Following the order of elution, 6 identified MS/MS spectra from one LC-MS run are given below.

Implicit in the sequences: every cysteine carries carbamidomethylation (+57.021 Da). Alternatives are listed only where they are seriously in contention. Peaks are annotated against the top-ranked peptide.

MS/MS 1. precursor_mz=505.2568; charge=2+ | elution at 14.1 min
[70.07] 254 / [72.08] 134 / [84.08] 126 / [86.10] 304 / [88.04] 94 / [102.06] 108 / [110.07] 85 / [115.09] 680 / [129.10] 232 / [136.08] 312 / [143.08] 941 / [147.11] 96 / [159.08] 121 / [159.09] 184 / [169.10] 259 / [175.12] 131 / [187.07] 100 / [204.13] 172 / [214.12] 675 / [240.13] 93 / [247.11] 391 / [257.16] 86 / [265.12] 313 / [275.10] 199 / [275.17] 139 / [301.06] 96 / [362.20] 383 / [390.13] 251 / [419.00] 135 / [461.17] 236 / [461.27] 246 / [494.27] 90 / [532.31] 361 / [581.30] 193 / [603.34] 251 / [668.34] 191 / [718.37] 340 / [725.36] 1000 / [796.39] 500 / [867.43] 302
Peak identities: {"175.12": "y1 +R", "494.27": "y4 +ATF", "581.30": "y5 +S", "668.34": "y6 +S", "725.36": "y7 +G", "796.39": "y8 +A", "867.43": "y9 +A", "143.08": "b2 +AA", "214.12": "b3 +A", "115.09": "a2", "159.08": "int SA"}
Putative IDs: {"AAAAGSSATFR": "99%"}
Modifications: none; Mass error: +0.2 ppm; Bonds covered: 7 of 10; Source protein: SAFB-like transcription modulator (NEZAVI_LOCUS1727, A0A9P0E195); Protein's organism: Nezara viridula
Another precursor seems to contribute: EYDAAVSAGK/2 at m/z 505.74, with y1 147.11, y2 204.13, y3 275.17, y4 362.20, y5 461.27, y6 532.31, y7 603.34, y8 718.37

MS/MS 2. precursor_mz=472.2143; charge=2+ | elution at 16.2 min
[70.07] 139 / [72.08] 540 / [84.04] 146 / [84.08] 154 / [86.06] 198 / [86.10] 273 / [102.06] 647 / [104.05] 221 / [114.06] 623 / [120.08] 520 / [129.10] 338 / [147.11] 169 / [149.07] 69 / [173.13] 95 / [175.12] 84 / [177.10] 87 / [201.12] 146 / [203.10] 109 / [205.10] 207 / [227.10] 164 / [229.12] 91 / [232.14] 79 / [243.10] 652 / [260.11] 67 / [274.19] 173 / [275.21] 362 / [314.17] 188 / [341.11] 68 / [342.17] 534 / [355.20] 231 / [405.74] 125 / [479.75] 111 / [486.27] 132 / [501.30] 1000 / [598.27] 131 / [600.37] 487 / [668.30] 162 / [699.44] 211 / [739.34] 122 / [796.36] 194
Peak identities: {"175.12": "y1 +R", "232.14": "y2 +G", "668.30": "y6", "739.34": "y7 +A", "796.36": "y8 +G", "205.10": "b2 +FG", "177.10": "a2", "84.04": "imm. E-H2O", "102.06": "imm. E", "120.08": "imm. F"}
Putative IDs: {"FGAGSEYGR": "90%"}
Modifications: none; Mass error: -5.8 ppm; Bonds covered: 5 of 8; Source protein: Transcription initiation factor IIF subunit alpha (NEZAVI_LOCUS348, A0A9P0GUX9); Protein's organism: Nezara viridula

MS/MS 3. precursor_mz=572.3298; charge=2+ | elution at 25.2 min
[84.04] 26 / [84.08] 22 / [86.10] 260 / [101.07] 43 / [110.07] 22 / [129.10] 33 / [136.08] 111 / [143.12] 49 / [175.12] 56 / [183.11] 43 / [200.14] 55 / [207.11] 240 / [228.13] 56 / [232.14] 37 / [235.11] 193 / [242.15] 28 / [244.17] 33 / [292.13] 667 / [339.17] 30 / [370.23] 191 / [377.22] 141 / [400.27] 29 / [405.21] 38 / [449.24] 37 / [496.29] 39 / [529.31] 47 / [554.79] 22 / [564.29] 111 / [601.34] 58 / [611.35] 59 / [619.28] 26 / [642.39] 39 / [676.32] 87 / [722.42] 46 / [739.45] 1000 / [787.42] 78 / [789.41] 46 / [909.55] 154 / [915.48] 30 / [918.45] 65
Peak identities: {"244.17": "y2 +PK", "400.27": "y3 +R", "529.31": "y4 +E", "642.39": "y5 +I", "739.45": "y6 +P", "370.23": "y6++", "909.55": "y8 +GL", "235.11": "b2 +AY", "292.13": "b3 +G", "405.21": "b4 +L", "129.10": "y1-H2O", "722.42": "y6-NH3", "207.11": "a2", "377.22": "a4", "496.29": "int PIER", "84.04": "imm. E-H2O", "84.08": "imm. K-NH3", "86.10": "imm. L/I", "136.08": "imm. Y"}
Putative IDs: {"AYGLPIERPK": "99%"}
Modifications: none; Mass error: +0.2 ppm; Bonds covered: 7 of 9; Source protein: Citrate synthase (NEZAVI_LOCUS5945, A0A9P0H5E6); Protein's organism: Nezara viridula

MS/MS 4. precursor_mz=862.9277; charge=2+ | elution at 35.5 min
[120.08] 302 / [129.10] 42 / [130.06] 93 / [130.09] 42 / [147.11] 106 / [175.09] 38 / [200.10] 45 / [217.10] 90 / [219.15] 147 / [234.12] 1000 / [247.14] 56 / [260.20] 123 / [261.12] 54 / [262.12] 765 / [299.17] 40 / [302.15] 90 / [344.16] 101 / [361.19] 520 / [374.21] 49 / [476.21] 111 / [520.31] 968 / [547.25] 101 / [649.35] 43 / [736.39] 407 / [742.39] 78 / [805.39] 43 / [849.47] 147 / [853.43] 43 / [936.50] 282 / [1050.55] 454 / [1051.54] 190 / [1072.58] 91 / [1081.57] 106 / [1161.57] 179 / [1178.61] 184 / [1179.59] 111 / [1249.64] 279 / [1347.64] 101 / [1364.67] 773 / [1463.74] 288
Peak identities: {"147.11": "y1 +K", "260.20": "y2 +L", "520.31": "y4 +PY", "649.35": "y5 +E", "736.39": "y6 +S", "849.47": "y7 +I", "936.50": "y8 +S", "1050.55": "y9 +N", "1178.61": "y10 +Q", "1249.64": "y11 +A", "1364.67": "y12 +D", "1463.74": "y13 +V", "262.12": "b2 +NF", "361.19": "b3 +V", "476.21": "b4 +D", "547.25": "b5 +A", "129.10": "y1-H2O", "130.09": "y1-NH3", "1161.57": "y10-NH3", "1347.64": "y12-NH3", "344.16": "b3-NH3", "234.12": "a2", "200.10": "int AQ", "219.15": "int FV-CO", "247.14": "int FV", "261.12": "int PY", "374.21": "int PYL", "120.08": "imm. F"}
Putative IDs: {"NFVDAQNSISEPYLK": "99%"}
Modifications: none; Mass error: -0.5 ppm; Bonds covered: 12 of 14; Source protein: Prolyl endopeptidase (NEZAVI_LOCUS13936, A0A9P0HPH2); Protein's organism: Nezara viridula

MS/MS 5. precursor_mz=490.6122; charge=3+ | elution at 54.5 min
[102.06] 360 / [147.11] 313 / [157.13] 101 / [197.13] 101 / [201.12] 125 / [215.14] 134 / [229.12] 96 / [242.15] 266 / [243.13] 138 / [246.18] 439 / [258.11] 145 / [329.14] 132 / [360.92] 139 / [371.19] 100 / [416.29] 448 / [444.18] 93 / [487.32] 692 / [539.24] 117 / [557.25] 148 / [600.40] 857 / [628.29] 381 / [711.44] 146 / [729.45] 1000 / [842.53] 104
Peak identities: {"147.11": "y1 +K", "246.18": "y2 +V", "416.29": "y4 +GL", "487.32": "y5 +A", "600.40": "y6 +L", "729.45": "y7 +E", "842.53": "y8 +L", "229.12": "b2 +LD", "557.25": "b6", "628.29": "b7 +A", "711.44": "y7-H2O", "539.24": "b6-H2O", "201.12": "a2", "215.14": "int LE-CO", "242.15": "int LAG", "243.13": "int LE", "258.11": "int AEG", "371.19": "int ELAG", "102.06": "imm. E"}
Putative IDs: {"LDAEGAALELAGLVK": "99%"}
Modifications: none; Mass error: +0.7 ppm; Bonds covered: 9 of 14; Source protein: Uncharacterized protein (NEZAVI_LOCUS2566, A0A9P0E0N0); Protein's organism: Nezara viridula

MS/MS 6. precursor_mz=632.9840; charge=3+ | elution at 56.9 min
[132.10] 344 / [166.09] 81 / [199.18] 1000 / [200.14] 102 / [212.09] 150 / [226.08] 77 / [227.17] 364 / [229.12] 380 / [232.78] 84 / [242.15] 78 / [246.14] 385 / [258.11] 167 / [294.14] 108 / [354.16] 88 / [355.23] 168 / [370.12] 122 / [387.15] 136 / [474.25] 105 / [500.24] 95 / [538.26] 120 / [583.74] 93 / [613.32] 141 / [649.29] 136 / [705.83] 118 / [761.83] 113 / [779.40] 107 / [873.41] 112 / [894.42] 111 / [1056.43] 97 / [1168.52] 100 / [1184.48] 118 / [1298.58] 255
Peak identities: {"132.10": "y1 +I", "246.14": "y2 +N", "227.17": "b2 +LL", "355.23": "b3 +Q", "613.32": "b5 +EE", "873.41": "b7 +ME", "705.83": "b12++", "229.12": "y2-NH3", "199.18": "a2", "242.15": "int LQ", "258.11": "int QE", "387.15": "int QEE", "500.24": "int LQEE"}
Putative IDs: {"LLQEEMEATLHDIQNI": "90%"}
Modifications: none; Mass error: +0.2 ppm; Bonds covered: 7 of 15; Source protein: Tropomyosin (NEZAVI_LOCUS12627, A0A9P0MT85); Protein's organism: Nezara viridula

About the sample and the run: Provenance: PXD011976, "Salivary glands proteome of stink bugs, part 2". Species of origin: Nezara viridula. Experimental condition: material: salivary glands; sex and stage: mature female; extract: soluble protein extract, trypsin digest. Proteins were digested with trypsin. Spectrometer: Q Exactive Plus.